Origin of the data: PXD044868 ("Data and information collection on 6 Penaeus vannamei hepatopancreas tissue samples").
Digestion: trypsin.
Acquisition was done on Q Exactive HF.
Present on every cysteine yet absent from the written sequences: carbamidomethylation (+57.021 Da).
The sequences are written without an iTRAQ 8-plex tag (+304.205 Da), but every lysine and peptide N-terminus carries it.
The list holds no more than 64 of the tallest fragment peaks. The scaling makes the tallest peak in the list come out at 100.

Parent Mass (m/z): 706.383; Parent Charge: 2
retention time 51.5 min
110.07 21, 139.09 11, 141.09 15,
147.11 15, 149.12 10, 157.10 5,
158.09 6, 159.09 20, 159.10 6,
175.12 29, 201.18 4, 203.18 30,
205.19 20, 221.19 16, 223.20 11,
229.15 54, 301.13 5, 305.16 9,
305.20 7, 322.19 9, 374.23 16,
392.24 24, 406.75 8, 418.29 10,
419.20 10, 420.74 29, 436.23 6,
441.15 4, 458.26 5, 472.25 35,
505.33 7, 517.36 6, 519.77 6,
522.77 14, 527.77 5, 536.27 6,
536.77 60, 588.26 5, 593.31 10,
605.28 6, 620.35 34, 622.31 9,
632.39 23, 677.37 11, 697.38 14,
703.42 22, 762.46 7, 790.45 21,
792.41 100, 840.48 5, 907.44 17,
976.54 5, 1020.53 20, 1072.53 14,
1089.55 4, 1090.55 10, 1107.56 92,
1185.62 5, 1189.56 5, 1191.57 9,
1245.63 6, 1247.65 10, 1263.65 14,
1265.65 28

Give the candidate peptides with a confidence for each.
SLDGLWNFR (very high, 99%)

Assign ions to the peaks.
158.09 -> y(1)-17; 159.09 -> imm(W); 175.12 -> y(1); 305.16 -> y(2)-17; 322.19 -> y(2); 392.24 -> b(1); 419.20 -> y(3)-17; 436.23 -> y(3); 505.33 -> b(2); 605.28 -> y(4)-17; 620.35 -> b(3); 622.31 -> y(4); 677.37 -> b(4); 697.38 -> precursor-18^2; 762.46 -> a(5); 790.45 -> b(5); 792.41 -> y(6); 907.44 -> y(7); 976.54 -> b(6); 1020.53 -> y(8)

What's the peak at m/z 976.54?
At m/z 976.54: b(6), corresponding to the first 6 residues (SLDGLW), charge 1+.

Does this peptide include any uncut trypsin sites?
None present.

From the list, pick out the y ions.
y1, y2, y3, y4, y6, y7 and y8.